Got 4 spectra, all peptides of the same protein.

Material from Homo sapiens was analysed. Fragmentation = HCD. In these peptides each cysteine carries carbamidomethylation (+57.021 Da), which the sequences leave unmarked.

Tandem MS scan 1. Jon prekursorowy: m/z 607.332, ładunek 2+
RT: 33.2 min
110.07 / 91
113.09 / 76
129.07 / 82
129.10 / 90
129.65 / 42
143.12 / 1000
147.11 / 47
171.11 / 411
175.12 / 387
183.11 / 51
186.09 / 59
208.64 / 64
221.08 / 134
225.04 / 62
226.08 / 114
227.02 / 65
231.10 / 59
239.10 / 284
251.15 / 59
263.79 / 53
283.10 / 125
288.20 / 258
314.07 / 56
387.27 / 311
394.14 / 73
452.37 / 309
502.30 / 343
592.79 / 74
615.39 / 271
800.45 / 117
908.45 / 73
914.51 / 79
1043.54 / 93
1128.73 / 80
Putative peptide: AVENGQIDVLR
Certainty: firm
Assignments: a2 (143.12), b2 (171.11), y1 (175.12), y4 (502.30), y3 (387.27), y5 (615.39), y2 (288.20), y7 (800.45), y9 (1043.54), y8 (914.51), b9-H2O (908.45), int. GQ (186.09)

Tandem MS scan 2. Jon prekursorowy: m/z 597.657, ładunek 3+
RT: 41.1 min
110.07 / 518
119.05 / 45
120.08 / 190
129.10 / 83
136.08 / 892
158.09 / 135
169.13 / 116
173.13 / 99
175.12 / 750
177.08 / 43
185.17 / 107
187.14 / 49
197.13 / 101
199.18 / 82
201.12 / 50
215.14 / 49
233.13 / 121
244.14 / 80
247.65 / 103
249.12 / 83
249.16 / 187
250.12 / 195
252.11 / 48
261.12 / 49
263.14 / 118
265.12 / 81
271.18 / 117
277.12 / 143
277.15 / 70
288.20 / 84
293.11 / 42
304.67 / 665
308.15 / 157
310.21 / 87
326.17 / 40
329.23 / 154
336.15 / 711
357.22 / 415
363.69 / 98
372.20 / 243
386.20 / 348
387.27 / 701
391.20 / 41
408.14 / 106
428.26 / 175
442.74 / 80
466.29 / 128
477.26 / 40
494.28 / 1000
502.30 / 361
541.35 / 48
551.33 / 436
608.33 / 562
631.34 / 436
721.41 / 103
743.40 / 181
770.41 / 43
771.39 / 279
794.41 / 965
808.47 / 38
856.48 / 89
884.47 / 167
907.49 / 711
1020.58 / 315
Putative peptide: RSLHNYLLYEDVLR
Certainty: firm
Assignments: b4 (494.28), y6 (794.41), imm(Y) (136.08), y1 (175.12), y7 (907.49), y3 (387.27), b5²⁺ (304.67), b5 (608.33), imm(H) (110.07), y5 (631.34), b3 (357.22), y4 (502.30), b6²⁺ (386.20), y8 (1020.58), b6 (771.39), int. YL-CO (249.16), a6 (743.40), b7 (884.47), a3 (329.23), y1-NH3 (158.09), a4 (466.29), y2-NH3 (271.18), int. YED (408.14), b4²⁺ (247.65), int. SL-CO (173.13), a7 (856.48), y2 (288.20), int. YE-CO (265.12), b2 (244.14), b7²⁺ (442.74), int. YL (277.15), int. SL (201.12), int. HN (252.11), int. YE (293.11), int. NYL (391.20), b4-NH3 (477.26)

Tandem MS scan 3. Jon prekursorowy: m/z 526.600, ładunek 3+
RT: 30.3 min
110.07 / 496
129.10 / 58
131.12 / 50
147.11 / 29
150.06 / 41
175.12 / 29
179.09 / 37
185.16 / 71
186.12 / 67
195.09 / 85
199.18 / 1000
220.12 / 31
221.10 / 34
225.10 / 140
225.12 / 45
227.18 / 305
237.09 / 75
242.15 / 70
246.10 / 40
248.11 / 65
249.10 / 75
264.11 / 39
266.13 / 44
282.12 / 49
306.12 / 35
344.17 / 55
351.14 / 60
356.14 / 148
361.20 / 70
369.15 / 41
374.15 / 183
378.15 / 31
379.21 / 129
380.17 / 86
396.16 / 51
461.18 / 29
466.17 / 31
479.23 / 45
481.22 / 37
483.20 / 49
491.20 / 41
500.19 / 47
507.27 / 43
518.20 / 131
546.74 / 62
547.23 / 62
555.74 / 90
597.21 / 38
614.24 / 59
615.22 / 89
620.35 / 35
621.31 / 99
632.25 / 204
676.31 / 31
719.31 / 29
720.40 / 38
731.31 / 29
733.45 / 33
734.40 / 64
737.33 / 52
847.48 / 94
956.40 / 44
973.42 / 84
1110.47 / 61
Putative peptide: LLLQHGANVNGSHSM
Certainty: firm
Assignments: a2 (199.18), imm(H) (110.07), b2 (227.18), y6 (632.25), y3 (374.15), y3-H2O (356.14), int. SH (225.10), y5 (518.20), int. LQH (379.21), b8 (847.48), y11²⁺ (555.74), y6-NH3 (615.22), int. HGAN (380.17), int. HG (195.09), y10 (973.42), y2 (237.09), int. LQ (242.15), y11-H2O²⁺+i (547.23), y11-H2O²⁺ (546.74), y11 (1110.47), y6-H2O (614.24), int. NGSH (396.16), int. GSH (282.12), y5-H2O (500.19), int. QH (266.13), y10-NH3 (956.40), int. GSHS (369.15), y1 (150.06), int. GSH-H2O (264.11), y13²⁺ (676.31), y7 (731.31), y4 (461.18)

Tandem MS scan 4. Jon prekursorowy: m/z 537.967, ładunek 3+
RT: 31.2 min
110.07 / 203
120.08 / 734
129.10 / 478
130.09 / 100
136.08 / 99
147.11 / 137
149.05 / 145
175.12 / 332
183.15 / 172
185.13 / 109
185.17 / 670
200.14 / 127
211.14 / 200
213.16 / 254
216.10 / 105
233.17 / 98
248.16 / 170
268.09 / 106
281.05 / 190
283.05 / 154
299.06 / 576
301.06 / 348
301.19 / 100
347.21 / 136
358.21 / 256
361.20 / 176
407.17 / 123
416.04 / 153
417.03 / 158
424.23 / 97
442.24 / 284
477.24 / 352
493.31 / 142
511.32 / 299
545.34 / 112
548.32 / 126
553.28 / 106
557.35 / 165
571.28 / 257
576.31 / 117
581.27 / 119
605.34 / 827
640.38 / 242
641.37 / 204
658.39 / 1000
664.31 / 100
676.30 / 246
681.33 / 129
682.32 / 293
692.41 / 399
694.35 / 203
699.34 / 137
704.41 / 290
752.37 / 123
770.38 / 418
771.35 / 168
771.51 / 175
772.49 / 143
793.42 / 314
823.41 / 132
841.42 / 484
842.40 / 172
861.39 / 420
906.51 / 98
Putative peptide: KATPLFIAAQEGHTK
Certainty: firm
Assignments: b6 (658.39), b12-H2O²⁺ (605.34), imm(F) (120.08), y8 (841.42), y1-H2O (129.10), y7 (770.38), b5 (511.32), y6-NH3 (682.32), y4 (442.24), y5 (571.28), int. PLF (358.21), b6-H2O (640.38), imm(H) (110.07), int. PL (211.14), int. PL-CO (183.15), y2 (248.16), b5-H2O (493.31), y1 (147.11), y6 (699.34), y8-H2O (823.41), y6-H2O (681.33), b2 (200.14), y7-H2O (752.37), int. IA (185.13), y5-H2O (553.28), y1-NH3 (130.09), b3 (301.19), y4-H2O (424.23)

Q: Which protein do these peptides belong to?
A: Ankyrin repeat and SOCS box protein 3 (ASB3, Q9Y575).

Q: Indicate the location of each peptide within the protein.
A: AVENGQIDVLR (119-129), LLLQHGANVNGSHSM (130-144), KATPLFIAAQEGHTK (212-226), RSLHNYLLYEDVLR (492-505).

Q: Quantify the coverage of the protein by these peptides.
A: They cover 55 of 518 residues (11%).